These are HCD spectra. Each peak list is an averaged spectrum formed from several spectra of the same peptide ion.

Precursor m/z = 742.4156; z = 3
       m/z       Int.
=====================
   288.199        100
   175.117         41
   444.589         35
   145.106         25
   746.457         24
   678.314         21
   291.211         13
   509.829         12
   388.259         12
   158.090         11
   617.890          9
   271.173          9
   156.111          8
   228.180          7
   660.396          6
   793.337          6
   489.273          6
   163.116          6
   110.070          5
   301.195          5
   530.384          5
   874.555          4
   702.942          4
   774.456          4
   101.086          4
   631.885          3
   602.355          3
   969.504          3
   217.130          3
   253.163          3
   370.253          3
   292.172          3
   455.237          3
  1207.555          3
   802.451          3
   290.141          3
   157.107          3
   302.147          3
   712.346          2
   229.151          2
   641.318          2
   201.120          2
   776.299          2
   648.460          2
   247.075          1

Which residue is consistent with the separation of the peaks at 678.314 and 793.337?
The gap equals 115.023 and corresponds to asparagine (N) with deamidation, which has a residue mass of 115.027.

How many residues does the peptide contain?
It has 16 residues.

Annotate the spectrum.
288.199 → y(2)
175.117 → y(1)
145.106 → cleaved tag
746.457 → b(4)
678.314 → y(6)
509.829 → b(5)^2
158.090 → y(1)-NH3
271.173 → y(2)-NH3
660.396 → b(8)^2
793.337 → y(7)
489.273 → K(itraq4)TD internal
530.384 → b(2)
774.456 → b(10)^2
631.885 → b(7)^2
969.504 → b(14)^2
370.253 → K(itraq4)P internal
1207.555 → y(11)
157.107 → y(1)-H2O
302.147 → y(5)-H2O^2
776.299 → y(7)-NH3
247.075 → MD internal

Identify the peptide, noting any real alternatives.
(itraq4)-IK(itraq4)TDK(itraq4)PFGIN(deam)GSMDLR (confidence 99%)

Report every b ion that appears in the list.
b2, b4, b5, b7, b8, b10 and b14.

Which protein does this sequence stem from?
Photosystem II 10 kDa polypeptide, chloroplastic (PSBR, P27202), residues 47 to 62.